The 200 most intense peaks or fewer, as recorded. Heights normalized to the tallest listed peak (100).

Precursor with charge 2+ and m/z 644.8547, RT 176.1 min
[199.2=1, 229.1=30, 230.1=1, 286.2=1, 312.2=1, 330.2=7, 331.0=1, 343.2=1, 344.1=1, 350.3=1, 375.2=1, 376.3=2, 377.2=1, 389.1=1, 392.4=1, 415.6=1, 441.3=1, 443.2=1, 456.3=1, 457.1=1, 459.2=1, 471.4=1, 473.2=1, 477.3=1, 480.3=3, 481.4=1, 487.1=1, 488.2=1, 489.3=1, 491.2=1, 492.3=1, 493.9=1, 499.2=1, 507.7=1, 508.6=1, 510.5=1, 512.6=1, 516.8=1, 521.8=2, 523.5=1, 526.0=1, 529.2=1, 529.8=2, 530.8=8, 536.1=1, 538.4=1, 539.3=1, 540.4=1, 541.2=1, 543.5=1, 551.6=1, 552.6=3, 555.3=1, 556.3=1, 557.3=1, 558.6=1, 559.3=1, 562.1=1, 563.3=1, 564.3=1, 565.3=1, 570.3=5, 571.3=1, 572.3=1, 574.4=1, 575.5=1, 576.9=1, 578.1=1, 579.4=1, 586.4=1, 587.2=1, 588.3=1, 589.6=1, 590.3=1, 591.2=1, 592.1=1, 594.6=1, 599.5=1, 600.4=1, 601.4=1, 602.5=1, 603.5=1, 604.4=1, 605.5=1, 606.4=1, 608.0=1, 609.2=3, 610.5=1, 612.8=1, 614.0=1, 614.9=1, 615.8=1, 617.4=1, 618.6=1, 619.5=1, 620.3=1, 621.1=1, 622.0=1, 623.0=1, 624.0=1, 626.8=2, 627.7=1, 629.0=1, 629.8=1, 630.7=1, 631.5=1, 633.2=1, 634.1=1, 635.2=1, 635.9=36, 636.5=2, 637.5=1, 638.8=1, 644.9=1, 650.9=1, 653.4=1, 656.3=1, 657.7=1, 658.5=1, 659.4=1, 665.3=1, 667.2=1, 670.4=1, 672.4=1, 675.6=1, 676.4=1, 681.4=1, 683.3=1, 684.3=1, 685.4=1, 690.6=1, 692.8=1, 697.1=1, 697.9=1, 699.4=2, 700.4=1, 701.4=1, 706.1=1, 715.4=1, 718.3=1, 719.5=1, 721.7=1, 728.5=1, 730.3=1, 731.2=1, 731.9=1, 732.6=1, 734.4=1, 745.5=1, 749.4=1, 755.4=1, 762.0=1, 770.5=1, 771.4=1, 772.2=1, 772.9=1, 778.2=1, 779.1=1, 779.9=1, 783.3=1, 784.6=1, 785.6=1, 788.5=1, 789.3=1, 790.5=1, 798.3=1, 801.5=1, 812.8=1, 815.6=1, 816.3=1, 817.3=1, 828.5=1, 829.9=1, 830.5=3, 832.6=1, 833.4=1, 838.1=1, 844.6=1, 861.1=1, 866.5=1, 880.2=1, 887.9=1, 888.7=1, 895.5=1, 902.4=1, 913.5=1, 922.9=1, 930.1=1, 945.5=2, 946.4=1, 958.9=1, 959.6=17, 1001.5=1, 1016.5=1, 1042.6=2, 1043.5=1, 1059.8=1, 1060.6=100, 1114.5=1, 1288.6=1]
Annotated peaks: b7 1060.6 | p-H2O²⁺ 635.9 | y2 229.1 | b6 959.6 | y3 330.2 | b5 830.5
Shortlist: {"(tmt)-LLDQMETPL": "99%"}
Mods: a TMT 6/10/11-plex tag on the N-terminus
Monoisotopic mass: 1287.6947 Da
Explained intensity: 63%
Organism: Homo sapiens
Order taken from the database: L1-M5, P8-L9

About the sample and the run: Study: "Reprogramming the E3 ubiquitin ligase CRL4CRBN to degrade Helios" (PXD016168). Organism of origin: Homo sapiens. The sample: run type: fraction series; strain: Jurkat; material: cells; health: T-cell acute lymphoblastic leukemia cell line; time: 4 hours; tmt channels: vehicle (DMSO) x3, ALV1 1 µM, ALV2 1 µM; fraction: 2. The proteins had been digested by trypsin. The instrument in this experiment was Orbitrap Fusion Lumos; ions were fragmented by CID. Fragment tolerance: 0.5 m/z.